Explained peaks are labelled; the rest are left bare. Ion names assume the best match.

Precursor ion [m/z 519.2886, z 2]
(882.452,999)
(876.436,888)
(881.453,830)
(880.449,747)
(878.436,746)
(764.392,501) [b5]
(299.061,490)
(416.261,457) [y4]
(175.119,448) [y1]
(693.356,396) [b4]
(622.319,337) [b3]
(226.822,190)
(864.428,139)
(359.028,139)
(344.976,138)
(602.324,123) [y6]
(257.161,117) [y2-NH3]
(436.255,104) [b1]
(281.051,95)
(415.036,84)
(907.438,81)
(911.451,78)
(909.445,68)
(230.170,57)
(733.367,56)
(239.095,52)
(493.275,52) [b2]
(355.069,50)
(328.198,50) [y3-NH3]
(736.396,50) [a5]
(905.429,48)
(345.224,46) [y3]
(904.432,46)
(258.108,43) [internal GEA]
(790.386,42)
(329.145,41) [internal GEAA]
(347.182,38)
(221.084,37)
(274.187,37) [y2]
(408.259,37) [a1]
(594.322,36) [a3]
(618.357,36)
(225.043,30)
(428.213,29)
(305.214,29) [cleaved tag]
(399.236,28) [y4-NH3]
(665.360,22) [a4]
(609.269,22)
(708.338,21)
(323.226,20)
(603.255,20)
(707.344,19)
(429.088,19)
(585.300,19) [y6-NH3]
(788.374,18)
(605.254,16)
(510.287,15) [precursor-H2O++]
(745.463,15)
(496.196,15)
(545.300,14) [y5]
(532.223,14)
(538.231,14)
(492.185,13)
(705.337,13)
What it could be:
1. [+304.2071]-MGEAAVR (confident)
Calculated monoisotopic mass: 1036.5660 Da
Explained intensity: 32%
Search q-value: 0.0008
From protein: Pyruvate carboxylase (Bd3861, Q6MGR3)
Species: Bdellovibrio bacteriovorus

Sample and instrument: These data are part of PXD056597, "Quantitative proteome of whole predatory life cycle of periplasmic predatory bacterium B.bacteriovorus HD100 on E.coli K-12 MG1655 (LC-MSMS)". Sample species: Bdellovibrio bacteriovorus HD100. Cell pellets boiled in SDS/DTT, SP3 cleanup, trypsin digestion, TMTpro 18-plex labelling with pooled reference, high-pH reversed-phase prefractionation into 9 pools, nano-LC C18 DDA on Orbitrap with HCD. Digested with trypsin. Measured on Orbitrap Fusion Lumos.